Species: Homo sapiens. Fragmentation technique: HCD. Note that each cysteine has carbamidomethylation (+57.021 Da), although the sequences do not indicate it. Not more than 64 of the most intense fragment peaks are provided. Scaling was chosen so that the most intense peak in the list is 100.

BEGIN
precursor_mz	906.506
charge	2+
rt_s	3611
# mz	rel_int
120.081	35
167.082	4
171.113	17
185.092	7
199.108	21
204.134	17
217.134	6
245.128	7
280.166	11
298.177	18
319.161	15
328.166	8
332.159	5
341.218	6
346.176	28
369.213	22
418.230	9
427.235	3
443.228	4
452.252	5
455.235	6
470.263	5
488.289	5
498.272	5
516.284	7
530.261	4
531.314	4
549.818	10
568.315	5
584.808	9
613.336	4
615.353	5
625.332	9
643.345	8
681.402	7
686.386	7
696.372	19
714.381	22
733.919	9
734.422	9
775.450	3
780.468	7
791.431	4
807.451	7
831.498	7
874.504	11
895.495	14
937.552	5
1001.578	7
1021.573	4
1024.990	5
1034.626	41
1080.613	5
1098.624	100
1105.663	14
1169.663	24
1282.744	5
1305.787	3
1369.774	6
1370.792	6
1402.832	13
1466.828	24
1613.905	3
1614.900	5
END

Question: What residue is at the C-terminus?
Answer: That is lysine (K).

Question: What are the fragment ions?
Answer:
120.081,F immonium
167.082,PS-H2O internal
171.113,a2
185.092,PS internal
199.108,b2
204.134,y2
217.134,PF-CO internal
245.128,PF internal
280.166,PSL-H2O internal
298.177,PSL internal
319.161,y3
328.166,b3-H2O
332.159,FPS internal
346.176,b3
369.213,PSLA internal
418.230,y4
443.228,b4
455.235,PPIM[Oxidation] internal
530.261,b5
531.314,y5
549.818,y10 2+
568.315,PPIM[Oxidation]L internal
613.336,PFPSLA internal
615.353,a6
625.332,b6-H2O
643.345,b6
681.402,PPIM[Oxidation]LL internal
686.386,a7
696.372,b7-H2O
714.381,b7
733.919,y14 2+
734.422,y14 2+ isotope
775.450,y15-CH4SO 2+
791.431,y7
807.451,y15 2+
874.504,parent-CH4SO 2+
1001.578,y9
1021.573,b10
1034.626,y10-CH4SO
1080.613,y10-H2O
1098.624,y10
1105.663,y11-CH4SO
1169.663,y11
1282.744,y12
1305.787,y13-CH4SO
1369.774,y13
1402.832,y14-CH4SO
1466.828,y14
1613.905,y15
1614.900,y15 isotope

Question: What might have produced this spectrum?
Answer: TPFPSLAPPIM[Oxidation]LLVDGK - 0.99

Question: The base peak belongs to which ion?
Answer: m/z: 1098.624 | Ion: y10 | Description: the last 10 residues (PPIMLLVDGK), charge 1+

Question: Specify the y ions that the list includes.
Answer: y2, y3, y4, y5, y7, y9, y10, y11, y12, y13, y14 and y15.